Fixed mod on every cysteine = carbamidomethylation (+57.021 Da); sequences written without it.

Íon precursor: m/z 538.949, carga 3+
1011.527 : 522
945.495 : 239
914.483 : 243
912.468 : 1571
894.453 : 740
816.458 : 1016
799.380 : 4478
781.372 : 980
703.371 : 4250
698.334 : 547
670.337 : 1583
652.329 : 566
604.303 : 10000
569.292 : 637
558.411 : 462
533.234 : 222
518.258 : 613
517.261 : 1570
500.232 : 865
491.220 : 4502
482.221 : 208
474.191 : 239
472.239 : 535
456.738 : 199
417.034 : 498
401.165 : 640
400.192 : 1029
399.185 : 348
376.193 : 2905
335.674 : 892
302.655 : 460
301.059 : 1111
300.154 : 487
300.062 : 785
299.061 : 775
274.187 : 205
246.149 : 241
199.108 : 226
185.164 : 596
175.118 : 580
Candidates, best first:
#1 TPSDVK[+42.0106]ELVLDNSR | good, 90%
#2 [+42.0106]-TPSDVKELVLDNSR | speculative, 5%
Molecular formula: C68H115N19O26; Share of listed intensity explained: 85%; Cleavages seen: 10 of 13; Neutral mass: 1613.825 Da
Labelled peaks under the best match:
ion	m/z
y1+	175.12
b2+	199.11
internal K[+42.0106]E	300.15
y5++	302.66
b6++	335.67
y3+	376.19
internal PSDV	399.19
b7++	400.19
b4+	401.17
b8++	456.74
a5+	472.24
y4-NH3+	474.19
b5-H2O+	482.22
y4+	491.22
b5+	500.23
internal PSDVK[+42.0106]	569.29
y5+	604.30
b6-H2O+	652.33
b6+	670.34
internal PSDVK[+42.0106]E	698.33
y6+	703.37
b7-H2O+	781.37
b7+	799.38
y7+	816.46
b8-H2O+	894.45
b8+	912.47
y8+	945.50
b9+	1011.53

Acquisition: Sample: Homo sapiens. Protein amino groups acetylated, ubiquitin removed by USP2 catalytic core, freed lysine amines chemically tagged; ubiquitinated peptides isolated by COFRADIC fractionation; LC-MS/MS on Q Exactive. The proteins were cleaved with trypsin. Acquired with HCD fragmentation.